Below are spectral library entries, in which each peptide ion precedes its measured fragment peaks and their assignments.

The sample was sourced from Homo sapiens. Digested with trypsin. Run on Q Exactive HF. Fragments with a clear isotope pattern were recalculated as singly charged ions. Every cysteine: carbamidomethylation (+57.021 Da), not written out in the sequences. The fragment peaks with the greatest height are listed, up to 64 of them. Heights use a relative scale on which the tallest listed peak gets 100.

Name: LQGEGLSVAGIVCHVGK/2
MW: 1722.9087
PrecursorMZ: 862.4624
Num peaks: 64
110.072 4 immonium H
129.102 4 y1-H2O
131.118 24
187.071 5 int. GE
204.134 18 y2
208.097 4
225.123 17 b2-NH3
237.134 5 int. HV
242.150 52 b2
244.093 7 int. GEG
258.145 4 int. GLS
299.171 17 b3
300.155 4 int. EGL
303.202 10 y3
315.130 6 int. QGE
329.182 10
355.125 13
357.176 8 int. GEGL
365.182 4
397.165 6 int. VCH
400.219 4 a4
428.214 11 b4
440.214 14
440.262 17 y4
450.198 6
457.240 4 a5
467.226 5 b5-H2O
468.209 16 b5-NH3
485.236 5 b5
537.229 6
570.324 7 a6
580.308 5 b6-H2O
598.319 5 b6
600.292 33 y5
636.299 7
638.308 6
648.857 4 y13²⁺
653.325 7
666.339 14
699.360 34 y6
737.376 18
766.409 7 b8-H2O
796.914 9 y16-H2O²⁺
798.483 5
812.445 5 y7
824.408 6
869.466 70 y8
923.476 10 y9-NH3
940.503 99 y9
1039.571 40 y10
1093.580 5
1108.591 7 y11-H2O
1126.604 100 y11
1239.688 14 y12
1279.643 7
1296.709 45 y13
1425.748 5 y14
1482.773 80 y15
1593.809 9 y16-NH3
1610.831 6 y16
1670.874 5
1688.876 6
1705.906 16
1723.914 66 p
Probability correct: 0.99

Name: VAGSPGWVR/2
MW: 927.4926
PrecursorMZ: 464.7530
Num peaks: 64
101.071 15 int. AG-CO
110.072 5
116.071 2
120.081 4
129.066 14 int. AG
129.102 12
130.086 3
133.043 9
133.061 2
136.076 4
143.118 55 a2
145.061 4 int. GS
147.113 10
158.092 8 y1-NH3
159.091 2 immonium W
159.113 2
171.113 46 b2
173.128 2
174.055 2
175.119 14 y1
185.092 3 int. SP
186.124 4
188.103 2
198.087 2 int. AGS-H2O
201.123 6
213.005 10
213.087 3
213.123 3
216.098 4 int. AGS
226.118 2
226.155 5
228.134 11 b3
244.165 35
246.127 4
270.144 4
274.122 6
274.187 2 y2
287.171 3 a4
289.096 7
295.115 18
297.155 4 b4-H2O
315.166 3 b4
341.161 3 int. PGW
351.203 3
357.249 8
370.695 2 y7-H2O²⁺
387.206 4
402.181 3
448.164 2
460.266 2 y3
470.334 9
517.288 8 y4
531.313 3
549.302 3
558.335 4
597.314 5 y5-NH3
614.341 97 y5
630.364 41
683.362 5 y6-H2O
701.373 7 y6
740.384 5 y7-H2O
758.394 100 y7
811.421 4 y8-H2O
829.431 51 y8
Probability correct: 0.99

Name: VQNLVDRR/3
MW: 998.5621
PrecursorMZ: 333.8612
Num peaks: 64
101.060 4
101.071 4 immonium Q
106.032 6
110.072 8
112.087 7 immonium R-NH3
113.060 3
115.076 3
117.102 16
120.081 16
129.102 26
130.086 11
130.159 6
131.070 3
133.043 21
136.076 5
146.154 3
147.113 9
158.092 4 y1-NH3
166.114 50 y2²⁺
169.086 3
173.128 22
175.119 42 y1
176.118 3
176.989 3
183.113 3
194.081 4
200.139 11 a2
201.123 5
211.108 8 b2-NH3
223.627 3 y3²⁺
225.098 3
226.082 3
228.134 14 b2
243.109 4 int. QN
272.171 3
273.161 3 y4²⁺
288.028 18
313.209 6 y2-H2O
314.193 6 y2-NH3
315.137 5
331.220 20 y2
338.181 9
339.166 7
389.213 3
393.213 4
401.214 8
403.720 3
424.227 3
429.220 15 y3-NH3
441.748 25 y7-H2O²⁺
448.251 3
467.225 15
527.303 3 y4-H2O
528.288 10 y4-NH3
545.314 4 y4
552.277 5
641.371 3 y5-NH3
658.398 10 y5
727.372 3
755.414 11 y6-NH3
772.441 71 y6
865.462 10
883.473 100 y7-NH3
900.500 67 y7
Probability correct: 0.99

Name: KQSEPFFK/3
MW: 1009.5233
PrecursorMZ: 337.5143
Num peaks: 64
101.108 7 a1
102.055 31 immonium E
109.065 100
110.072 11
120.081 73 b2-H2O²⁺
123.081 10
127.075 13
128.107 5
129.066 5
129.102 72 y1-H2O
130.050 19
130.065 7
130.086 23 y1-NH3
147.113 54 y1
151.075 15
153.066 3
169.086 22
170.045 3
171.076 5
171.113 6
173.128 4
175.119 8
189.087 4
197.128 11
199.071 8
205.097 5
213.324 21
213.331 4
213.336 5
213.341 4
216.098 7 int. QS
217.133 18 int. PF-CO
219.603 4
222.123 5
228.116 4 b4-H2O²⁺
239.150 9 b2-H2O
240.134 12 b2-NH3
245.128 32 int. PF
249.163 10
254.131 11
257.161 13 b2
267.149 17
272.171 5
276.170 7 y2-H2O
294.181 73 y2
309.155 6
326.182 5 b3-H2O
327.166 9 b3-NH3
344.193 22 b3
361.219 14
384.716 5
392.196 8 int. PFF
401.214 5
410.205 4
425.214 3
438.198 3
441.249 41 y3
455.225 11 b4-H2O
473.235 20 b4
497.319 9
538.302 81 y4
596.387 4
649.333 6 y5-H2O
655.341 9
Probability correct: 0.99

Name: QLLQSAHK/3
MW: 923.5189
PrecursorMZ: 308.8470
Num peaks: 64
101.071 35 a1
102.055 7
110.072 52 immonium H
117.091 7
120.081 6
129.066 9
129.102 43 y1-H2O
130.086 23 y1-NH3
131.118 21
141.066 8
143.118 16
147.113 34 y1
155.118 13
156.077 15
156.593 13
173.128 96
175.119 43
181.061 10
185.128 8
196.144 22
197.128 84
199.180 11
201.123 22
209.103 13
213.344 14
213.353 13
213.359 11
213.364 10
214.155 11 a2
221.624 18 y4²⁺
224.139 33 b2-H2O
225.123 18 b2-NH3
241.645 31
242.150 17 b2
244.165 31
245.012 7
266.161 20 y2-H2O
276.648 18 y5-H2O²⁺
278.124 8 int. SAH-H2O
284.171 34 y2
296.135 20 int. SAH
304.173 9
312.177 22
337.223 28 b3-H2O
354.250 15
355.208 18 y3
355.234 8 b3
375.235 23
379.172 14
404.250 8
406.183 6
407.167 6
417.245 76
424.230 7 y4-H2O
425.177 8
442.241 63 y4
482.283 41
516.314 8
535.262 10
552.289 9 y5-H2O
553.272 100 y5-NH3
570.299 20 y5
648.345 21
683.383 27 y6
Probability correct: 0.99

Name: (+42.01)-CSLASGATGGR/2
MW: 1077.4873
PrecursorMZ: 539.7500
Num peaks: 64
116.017 14
120.081 8
128.107 13
129.102 14
136.076 23
143.118 11
147.113 9
157.134 9
171.113 32
173.128 72
175.054 18 a1
175.119 31 y1
181.061 17
183.113 23
185.128 8
185.165 15
187.144 13
195.088 22
199.071 24
199.180 22
201.123 49
203.048 36 b1
214.745 17
215.139 13
225.160 9
229.118 9
243.134 10
248.034 9
266.125 12
266.150 21
270.181 14
272.070 33 b2-H2O
272.160 8 int. SLA
290.080 30 b2
296.197 39
390.209 11 y4
403.164 18 b3
461.247 9 y5
466.252 38
474.202 9 b4
518.268 43 y6
524.213 12
537.289 79
559.283 10
605.300 83 y7
623.281 29
652.316 74
658.326 8 y8-H2O
674.310 22
676.337 100 y8
706.370 8
738.309 43
745.347 32
765.400 60
769.299 28
789.421 16 y9
809.346 63
876.453 78 y10
878.484 32
883.499 15
901.437 24
965.434 34
1042.542 9
1414.657 11
Probability correct: 0.99